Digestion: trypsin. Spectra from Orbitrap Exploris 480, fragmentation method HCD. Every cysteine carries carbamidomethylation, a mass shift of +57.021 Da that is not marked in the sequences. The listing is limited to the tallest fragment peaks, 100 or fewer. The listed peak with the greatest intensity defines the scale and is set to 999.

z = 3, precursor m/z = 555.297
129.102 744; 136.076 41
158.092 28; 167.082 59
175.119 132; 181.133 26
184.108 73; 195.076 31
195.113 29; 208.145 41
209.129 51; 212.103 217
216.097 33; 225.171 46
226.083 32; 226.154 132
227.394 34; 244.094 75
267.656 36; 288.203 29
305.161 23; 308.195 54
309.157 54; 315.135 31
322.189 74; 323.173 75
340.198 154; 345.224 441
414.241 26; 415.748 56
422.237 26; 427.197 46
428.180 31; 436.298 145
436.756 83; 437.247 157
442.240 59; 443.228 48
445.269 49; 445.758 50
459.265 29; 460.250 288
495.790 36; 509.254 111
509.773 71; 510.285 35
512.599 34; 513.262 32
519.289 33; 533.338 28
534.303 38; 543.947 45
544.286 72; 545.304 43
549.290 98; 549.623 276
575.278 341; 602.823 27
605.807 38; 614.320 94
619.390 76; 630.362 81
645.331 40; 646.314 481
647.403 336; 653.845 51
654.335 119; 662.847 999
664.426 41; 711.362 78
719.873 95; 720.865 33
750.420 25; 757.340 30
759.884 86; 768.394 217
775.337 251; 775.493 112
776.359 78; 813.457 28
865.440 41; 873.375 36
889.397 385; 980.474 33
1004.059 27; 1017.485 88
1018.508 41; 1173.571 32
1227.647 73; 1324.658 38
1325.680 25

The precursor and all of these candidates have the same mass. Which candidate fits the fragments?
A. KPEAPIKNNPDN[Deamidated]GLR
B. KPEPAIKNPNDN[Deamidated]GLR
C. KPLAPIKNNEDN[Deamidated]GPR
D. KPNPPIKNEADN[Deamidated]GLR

KPNPPIKNEADN[Deamidated]GLR, option D. Ion types: b and y; matched: 10 for A, 10 for B, 4 for C and 23 for D.

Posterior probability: 0.99
Explained peaks: 662.85 (y12++) | 646.31 (y6+) | 345.22 (y3+) | 889.40 (y8+) | 575.28 (y5+) | 460.25 (y4+) | 549.62 (precursor-NH3+++) | 212.10 (int(PN)) | 768.39 (y14++) | 437.25 (b4+) | 340.20 (b3+) | 175.12 (y1+) | 226.15 (b2+) | 654.34 (y12-NH3++) | 775.49 (b7+) | 509.25 (y9++) | 549.29 (precursor-H2O+++) | 719.87 (y13++) | 614.32 (y11++) | 1017.49 (y9+) | 759.88 (y14-NH3++) | 436.76 (b8-NH3++) | 630.36 (b6-NH3+) | 711.36 (y13-NH3++) | 244.09 (int(NE)) | 323.17 (b3-NH3+) | 322.19 (b3-H2O+) | 1227.65 (y11+) | 184.11 (int(PN-CO)) | 442.24 (y4-H2O+) | 309.16 (int(PNP)) | 308.20 (int(PPI)) | 209.13 (b2-NH3+) | 653.85 (y12-H2O++) | 445.27 (b8++) | 443.23 (y4-NH3+) | 545.30 (b10++) | 208.15 (b2-H2O+) | 605.81 (y11-NH3++) | 534.30 (b5+) | 267.66 (b5++) | 512.60 (y14+++) | 216.10 (int(NE-CO)) | 519.29 (int(PNPPI)) | 226.08 (int(NE-H2O)) | 757.34 (y7-H2O+) | 288.20 (y2+) | 195.11 (int(PP)) | 158.09 (y1-NH3+) | 602.82 (b11++) | 422.24 (int(NPPI))